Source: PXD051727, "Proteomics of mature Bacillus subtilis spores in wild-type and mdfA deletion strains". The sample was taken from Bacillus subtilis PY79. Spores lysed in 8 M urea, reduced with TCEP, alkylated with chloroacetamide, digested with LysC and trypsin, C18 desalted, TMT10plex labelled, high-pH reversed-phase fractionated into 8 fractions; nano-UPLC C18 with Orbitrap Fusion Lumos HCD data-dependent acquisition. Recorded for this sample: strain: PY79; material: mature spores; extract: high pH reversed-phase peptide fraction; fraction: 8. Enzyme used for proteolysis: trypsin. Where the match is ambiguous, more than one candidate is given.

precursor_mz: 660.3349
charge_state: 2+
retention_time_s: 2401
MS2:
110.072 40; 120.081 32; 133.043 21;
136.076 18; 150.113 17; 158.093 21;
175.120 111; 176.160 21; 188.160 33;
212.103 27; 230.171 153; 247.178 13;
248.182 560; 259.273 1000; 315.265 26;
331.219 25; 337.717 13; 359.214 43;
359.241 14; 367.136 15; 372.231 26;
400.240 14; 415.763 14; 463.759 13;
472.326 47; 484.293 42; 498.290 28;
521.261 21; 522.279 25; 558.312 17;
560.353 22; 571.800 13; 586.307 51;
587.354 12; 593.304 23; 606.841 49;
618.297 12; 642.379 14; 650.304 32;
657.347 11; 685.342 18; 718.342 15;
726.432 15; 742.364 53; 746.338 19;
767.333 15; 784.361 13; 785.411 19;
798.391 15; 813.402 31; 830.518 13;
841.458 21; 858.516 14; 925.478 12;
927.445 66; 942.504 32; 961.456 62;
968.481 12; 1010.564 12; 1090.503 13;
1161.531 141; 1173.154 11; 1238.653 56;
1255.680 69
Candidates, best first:
1) [TMT6plex]-EYYGANFAR [very strong]
Mods: a TMT 6/10/11-plex tag on the N-terminus | Formula: C58[13C]4H87N14[15N]O17 | Calculated monoisotopic mass: 1318.6509 Da | Error: +3.3 ppm | Matched intensity: 21% | Bonds covered: 7 of 8 | Protein: Uncharacterized FAD-linked oxidoreductase YvdP (yvdP, O06997) | Position in protein: 415-423 | Taxon: Bacillus subtilis | Precursor neutral mass: 1318.655 Da | Residues whose order the peaks leave open: F7-A8
Explained peaks:
120.081,imm. F
136.076,imm. Y
158.093,y1-NH3
175.120,y1
230.171,cleaved tag
331.219,a1
359.214,b1
522.279,b2
618.297,y6-NH3
657.347,a3
685.342,b3
742.364,b4
785.411,a5
798.391,y7
813.402,b5
927.445,b6
961.456,y8